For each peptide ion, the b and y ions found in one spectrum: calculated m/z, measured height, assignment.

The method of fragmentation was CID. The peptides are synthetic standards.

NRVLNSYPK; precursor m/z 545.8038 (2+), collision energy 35
(944.495,10) <b8+>
(847.442,1000) <b7+>
(820.456,100) <y7+>
(721.388,30) <y6+>
(684.379,120) <b6+>
(608.304,30) <y5+>
(597.347,50) <b5+>
(494.261,50) <y4+>
(488.782,40) <y8++>
(483.304,50) <b4+>
(472.751,20) <b8++>
(424.225,10) <b7++>
(410.732,90) <y7++>
(407.229,40) <y3+>
(370.220,10) <b3+>
(342.693,20) <b6++>
(271.151,20) <b2+>
(244.166,390) <y2+>

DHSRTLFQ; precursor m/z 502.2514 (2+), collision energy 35
(857.426,667) <b7+>
(751.410,852) <y6+>
(710.358,444) <b6+>
(664.378,148) <y5+>
(597.274,74) <b5+>
(496.226,111) <b4+>
(444.738,1000) <y7++>
(429.217,556) <b7++>
(407.229,111) <y3+>
(355.683,111) <b6++>
(340.125,37) <b3+>
(294.145,407) <y2+>
(253.093,593) <b2+>
(147.076,111) <y1+>

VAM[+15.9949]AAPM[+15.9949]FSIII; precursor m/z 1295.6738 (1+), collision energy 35
(1164.579,1000) <b11+>
(1125.568,50) <y10+>
(1051.495,740) <b10+>
(978.533,10) <y9+>
(938.411,100) <b9+>
(907.496,50) <y8+>
(851.379,140) <b8+>
(836.459,640) <y7+>
(704.311,40) <b7+>
(592.370,70) <y5+>
(460.222,10) <b5+>

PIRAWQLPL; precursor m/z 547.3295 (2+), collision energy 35
(883.515,20) <y7+>
(865.504,1000) <b7+>
(752.420,170) <b6+>
(624.362,40) <b5+>
(498.803,20) <y8++>
(481.782,200) <b8++>
(470.297,10) <y4+>
(438.282,20) <b4+>
(433.256,70) <b7++>
(376.714,40) <b6++>
(367.245,40) <b3+>
(342.239,120) <y3+>
(229.155,600) <y2+>
(211.144,10) <b2+>

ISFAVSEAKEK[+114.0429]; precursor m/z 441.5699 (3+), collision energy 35
(904.473,20) <y7+>
(805.409,90) <b8+>
(734.372,10) <b7+>
(718.373,40) <y5+>
(605.329,700) <b6+>
(589.330,110) <y4+>
(561.793,1000) <y9++>
(531.777,10) <b10++>
(518.297,90) <b5+>
(488.259,90) <y8++>
(452.740,60) <y7++>
(419.229,40) <b4+>
(390.198,20) <y2+>
(359.690,10) <y5++>
(295.169,40) <y4++>
(261.156,30) <y1+>
(201.123,140) <b2+>

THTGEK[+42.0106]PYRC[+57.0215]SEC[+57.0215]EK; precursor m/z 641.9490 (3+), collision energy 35
(889.367,50) <b14++>
(843.367,1000) <y13++>
(812.291,10) <y6+>
(793.384,630) <b7+>
(764.332,20) <y11++>
(744.830,20) <b12++>
(699.811,100) <y10++>
(636.793,20) <b10++>
(614.758,20) <y9++>
(526.226,10) <b5+>
(436.186,30) <y3+>
(340.162,30) <b3+>
(239.114,180) <b2+>

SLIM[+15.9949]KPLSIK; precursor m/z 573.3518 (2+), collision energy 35
(999.591,148) <b9+>
(945.580,222) <y8+>
(886.507,74) <b8+>
(832.496,444) <y7+>
(799.475,74) <b7+>
(686.391,148) <b6+>
(685.461,333) <y6+>
(557.366,444) <y5+>
(529.836,111) <y9++>
(473.294,1000) <y8++>
(461.243,148) <b4+>
(416.752,185) <y7++>
(347.229,74) <y3+>
(314.207,111) <b3+>
(201.123,148) <b2+>

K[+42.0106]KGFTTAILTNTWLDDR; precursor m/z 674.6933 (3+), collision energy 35
(1217.689,40) <b11+>
(1133.559,100) <y9+>
(1103.646,70) <b10+>
(1020.474,450) <y8+>
(1002.598,370) <b9+>
(926.484,20) <y16++>
(924.481,120) <b16++>
(919.427,470) <y7+>
(889.514,490) <b8+>
(866.967,360) <b15++>
(862.436,20) <y15++>
(833.925,20) <y14++>
(809.454,470) <b14++>
(805.384,360) <y6+>
(776.430,290) <b7+>
(760.391,20) <y13++>
(752.912,450) <b13++>
(705.393,140) <b6+>
(704.336,590) <y5+>
(659.344,640) <y11++>
(623.825,120) <y10++>
(609.348,420) <b11++>
(604.345,60) <b5+>
(567.283,200) <y9++>
(552.327,770) <b10++>
(518.257,430) <y4+>
(510.741,140) <y8++>
(503.298,60) <b4+>
(501.803,1000) <b9++>
(460.217,30) <y7++>
(445.261,450) <b8++>
(405.173,390) <y3+>
(403.196,20) <y6++>
(388.719,80) <b7++>
(352.672,20) <y5++>
(299.208,60) <b2+>
(290.146,250) <y2+>

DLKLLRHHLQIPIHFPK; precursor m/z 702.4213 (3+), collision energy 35
(1367.827,30) <b11+>
(1126.684,20) <b9+>
(1092.656,70) <y9+>
(1013.600,60) <b8+>
(995.615,10) <y16++>
(979.572,120) <y8+>
(939.073,80) <y15++>
(931.549,1000) <b15++>
(876.541,720) <b7+>
(875.025,450) <y14++>
(858.015,510) <b14++>
(851.514,120) <y7+>
(818.483,290) <y13++>
(789.486,240) <b13++>
(761.941,110) <y12++>
(739.482,210) <b6+>
(738.430,290) <y6+>
(732.944,60) <b12++>
(684.417,890) <b11++>
(683.891,80) <y11++>
(641.377,30) <y5+>
(627.875,250) <b10++>
(615.361,160) <y10++>
(583.381,100) <b5+>
(563.846,190) <b9++>
(546.832,30) <y9++>
(528.293,40) <y4+>
(507.304,140) <b8++>
(490.290,40) <y8++>
(470.297,110) <b4+>
(438.774,20) <b7++>
(426.261,40) <y7++>
(391.234,80) <y3+>
(370.245,80) <b6++>
(369.719,10) <y6++>
(357.213,200) <b3+>
(244.166,220) <y2+>
(229.118,10) <b2+>

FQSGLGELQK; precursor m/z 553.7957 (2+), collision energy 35
(960.479,50) <b9+>
(832.420,360) <b8+>
(831.457,1000) <y8+>
(744.425,150) <y7+>
(719.336,20) <b7+>
(687.404,40) <y6+>
(574.320,200) <y5+>
(533.272,70) <b5+>
(517.298,40) <y4+>
(388.255,40) <y3+>
(363.166,50) <b3+>
(276.134,340) <b2+>
(275.171,20) <y2+>

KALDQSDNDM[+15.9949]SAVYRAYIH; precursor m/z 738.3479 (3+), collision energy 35
(1226.599,12) <y10+>
(1079.563,24) <y9+>
(1042.971,229) <y18++>
(1029.484,1000) <b18++>
(1007.452,181) <y17++>
(992.531,36) <y8+>
(987.438,96) <b9+>
(972.941,289) <b17++>
(950.910,108) <y16++>
(921.494,84) <y7+>
(893.397,157) <y15++>
(891.410,60) <b16++>
(855.891,24) <b15++>
(829.367,96) <y14++>
(822.426,108) <y6+>
(785.851,24) <y13++>
(758.368,72) <b7+>
(728.338,84) <y12++>
(696.309,48) <b13++>
(671.316,24) <y11++>
(659.362,36) <y5+>
(646.775,12) <b12++>
(643.341,12) <b6+>
(613.803,108) <y10++>
(611.256,12) <b11++>
(567.740,12) <b10++>
(556.309,24) <b5+>
(540.285,24) <y9++>
(432.224,24) <y3+>
(428.250,133) <b4+>
(411.716,24) <y6++>
(313.223,12) <b3+>
(269.161,36) <y2+>

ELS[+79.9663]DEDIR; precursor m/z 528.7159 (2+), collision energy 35
(814.298,260) <y6+>
(769.229,250) <b6+>
(654.202,120) <b5+>
(647.299,130) <y5+>
(532.273,60) <y4+>
(464.195,60) <y7++>
(410.132,80) <b3+>
(407.653,100) <y6++>
(403.230,470) <y3+>
(288.203,1000) <y2+>
(243.134,70) <b2+>
(175.119,540) <y1+>

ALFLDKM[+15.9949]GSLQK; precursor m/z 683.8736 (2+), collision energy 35
(1220.634,150) <b11+>
(1182.619,120) <y10+>
(1092.576,100) <b10+>
(1035.550,200) <y9+>
(979.492,80) <b9+>
(922.466,410) <y8+>
(892.460,50) <b8+>
(835.438,70) <b7+>
(807.439,460) <y7+>
(688.403,20) <b6+>
(648.355,220) <y11++>
(610.821,120) <b11++>
(591.813,1000) <y10++>
(560.308,530) <b5+>
(546.792,30) <b10++>
(532.309,210) <y5+>
(518.279,210) <y9++>
(490.250,40) <b9++>
(475.287,50) <y4+>
(461.737,50) <y8++>
(446.733,60) <b8++>
(445.281,70) <b4+>
(418.223,10) <b7++>
(404.223,30) <y7++>
(388.255,80) <y3+>
(340.176,10) <y6++>
(332.197,240) <b3+>
(275.171,50) <y2+>